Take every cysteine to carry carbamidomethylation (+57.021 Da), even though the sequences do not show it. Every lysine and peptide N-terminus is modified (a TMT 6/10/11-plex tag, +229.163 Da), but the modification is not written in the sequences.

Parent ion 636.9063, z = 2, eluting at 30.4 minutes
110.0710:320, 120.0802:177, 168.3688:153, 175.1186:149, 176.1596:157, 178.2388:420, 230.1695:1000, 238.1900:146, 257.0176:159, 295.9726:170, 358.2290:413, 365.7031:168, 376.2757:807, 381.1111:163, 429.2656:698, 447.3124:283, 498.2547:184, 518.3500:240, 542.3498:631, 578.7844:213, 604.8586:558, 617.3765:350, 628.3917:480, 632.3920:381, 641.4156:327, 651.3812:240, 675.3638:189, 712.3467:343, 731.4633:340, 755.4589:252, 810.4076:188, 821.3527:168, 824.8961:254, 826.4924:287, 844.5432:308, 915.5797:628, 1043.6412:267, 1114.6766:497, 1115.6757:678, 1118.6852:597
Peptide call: QAIVNAAK, 99%
Formula: C51[13C]8H103N13[15N]2O15 | Precursor error: +1.0 ppm | Share of listed intensity explained: 51% | Bond coverage: 7 of 7 | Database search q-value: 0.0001 | Protein match: C2 domain-containing protein (CPNE3, A0ABI7XRD3) | Location: 439-446 | Neutral mass: 1271.798 Da | Stretches of unproven order: none
Fragment ions:
110.0710:320 [unknown], 120.0802:177 [unknown], 168.3688:153 [unknown], 175.1186:149 [unknown], 176.1596:157 [unknown], 178.2388:420 [unknown], 230.1695:1000 [intact tag], 238.1900:146 [unknown], 257.0176:159 [unknown], 295.9726:170 [unknown], 358.2290:413 [b1], 365.7031:168 [unknown], 376.2757:807 [y1], 381.1111:163 [unknown], 429.2656:698 [b2], 447.3124:283 [y2], 498.2547:184 [unknown], 518.3500:240 [y3], 542.3498:631 [b3], 578.7844:213 [unknown], 604.8586:558 [unknown], 617.3765:350 [unknown], 628.3917:480 [p-NH3++], 632.3920:381 [y4], 641.4156:327 [b4], 651.3812:240 [unknown], 675.3638:189 [unknown], 712.3467:343 [unknown], 731.4633:340 [y5], 755.4589:252 [b5], 810.4076:188 [unknown], 821.3527:168 [unknown], 824.8961:254 [unknown], 826.4924:287 [b6], 844.5432:308 [y6], 915.5797:628 [y7], 1043.6412:267 [unknown], 1114.6766:497 [unknown], 1115.6757:678 [unknown], 1118.6852:597 [unknown]

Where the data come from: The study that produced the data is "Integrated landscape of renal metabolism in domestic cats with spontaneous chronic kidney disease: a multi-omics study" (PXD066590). The biological material was derived from Felis catus. Recorded for this sample: material: kidney medulla. Digestion of the proteins employed trypsin. The spectra were recorded on Orbitrap Fusion Lumos.